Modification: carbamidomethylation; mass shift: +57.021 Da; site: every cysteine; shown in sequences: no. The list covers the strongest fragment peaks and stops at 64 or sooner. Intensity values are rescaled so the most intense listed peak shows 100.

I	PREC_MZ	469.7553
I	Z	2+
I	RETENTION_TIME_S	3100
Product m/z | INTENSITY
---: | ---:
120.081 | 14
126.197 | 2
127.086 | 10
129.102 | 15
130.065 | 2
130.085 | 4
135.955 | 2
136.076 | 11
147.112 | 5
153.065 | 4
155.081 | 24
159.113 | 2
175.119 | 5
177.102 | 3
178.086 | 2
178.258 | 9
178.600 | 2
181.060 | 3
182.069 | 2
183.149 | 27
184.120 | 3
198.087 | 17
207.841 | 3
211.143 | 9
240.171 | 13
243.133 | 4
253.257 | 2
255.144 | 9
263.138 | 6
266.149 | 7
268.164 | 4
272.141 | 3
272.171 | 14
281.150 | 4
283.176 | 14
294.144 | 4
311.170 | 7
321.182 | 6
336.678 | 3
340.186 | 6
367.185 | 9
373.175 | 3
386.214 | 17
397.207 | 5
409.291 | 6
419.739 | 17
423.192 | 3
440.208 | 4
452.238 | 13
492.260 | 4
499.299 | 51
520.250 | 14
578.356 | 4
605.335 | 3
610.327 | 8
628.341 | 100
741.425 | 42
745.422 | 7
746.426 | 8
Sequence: [Carbamyl]-GPIEINPR
Reliability: 85%
Close rivals: something unlisted [15%]
Modified residues: carbamylation on the N-terminus
Formula: C40H67N13O13
Monoisotopic mass: 937.4981 Da
Precursor mass error: -2.2 ppm
Matched intensity: 58%
Bond coverage: 7 of 7
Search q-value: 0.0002
From protein: Quinone oxidoreductase (Cryz, P47199)
Location: 252-259
Order not fixed by the main ion series: none
Fragment ions: 628.341 = y5 | 499.299 = y4 | 741.425 = y6 | 183.149 = PI-CO internal | 198.087 = b2 | 386.214 = y3 | 419.739 = y7²⁺ | 272.171 = y2 | 283.176 = a3 | 211.143 = PI internal | 255.144 = y2-NH3 | 610.327 = y5-H2O | 311.170 = b3 | 340.186 = PIE internal | 175.119 = y1 | 243.133 = IE internal | 440.208 = b4

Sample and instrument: The sample was taken from Mus musculus. The peptides result from digestion with trypsin. Spectra were recorded on Orbitrap Fusion Lumos using HCD fragmentation.